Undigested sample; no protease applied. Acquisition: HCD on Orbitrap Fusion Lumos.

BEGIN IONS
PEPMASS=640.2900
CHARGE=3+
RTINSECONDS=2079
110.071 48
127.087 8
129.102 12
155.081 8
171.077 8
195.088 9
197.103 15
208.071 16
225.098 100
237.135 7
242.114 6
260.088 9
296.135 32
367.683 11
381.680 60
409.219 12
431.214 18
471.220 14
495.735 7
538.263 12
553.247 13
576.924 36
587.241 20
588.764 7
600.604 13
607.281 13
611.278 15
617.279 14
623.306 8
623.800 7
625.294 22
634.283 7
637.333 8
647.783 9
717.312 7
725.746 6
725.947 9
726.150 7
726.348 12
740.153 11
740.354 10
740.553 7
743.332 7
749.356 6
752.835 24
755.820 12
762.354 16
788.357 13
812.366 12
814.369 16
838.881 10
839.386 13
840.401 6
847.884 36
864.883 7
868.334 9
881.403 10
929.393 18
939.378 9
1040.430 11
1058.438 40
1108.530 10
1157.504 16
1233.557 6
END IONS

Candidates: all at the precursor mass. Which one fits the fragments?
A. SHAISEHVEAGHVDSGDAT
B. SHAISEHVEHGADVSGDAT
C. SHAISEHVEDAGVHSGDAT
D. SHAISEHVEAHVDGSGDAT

The answer is C. Matches (b and y ions) = 16 for A, 16 for B, 23 for C and 16 for D.

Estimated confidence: almost certain, 99%
Peak identities: 587.241 is y6, 743.332 is y8, 814.369 is y9, 929.393 is y10, 1058.438 is y11, 1157.504 is y12, 647.783 is y13++, 755.820 is y15++, 812.366 is y16++, 847.884 is y17++, 611.278 is y18+++, 225.098 is b2, 296.135 is b3, 409.219 is b4, 625.294 is b6, 762.354 is b7, 381.680 is b7++, 431.214 is b8++, 495.735 is b9++, 553.247 is b10++, 588.764 is b11++, 1233.557 is b12, 617.279 is b12++, 864.883 is b17++, 1040.430 is y11-H2O, 838.881 is y17-H2O++, 607.281 is b6-H2O, 197.103 is a2, 634.283 is prec-H2O+++, 237.135 is HV internal, 260.088 is SGD internal, 110.071 is imm(H), 839.386 is y17-H2O++ M+1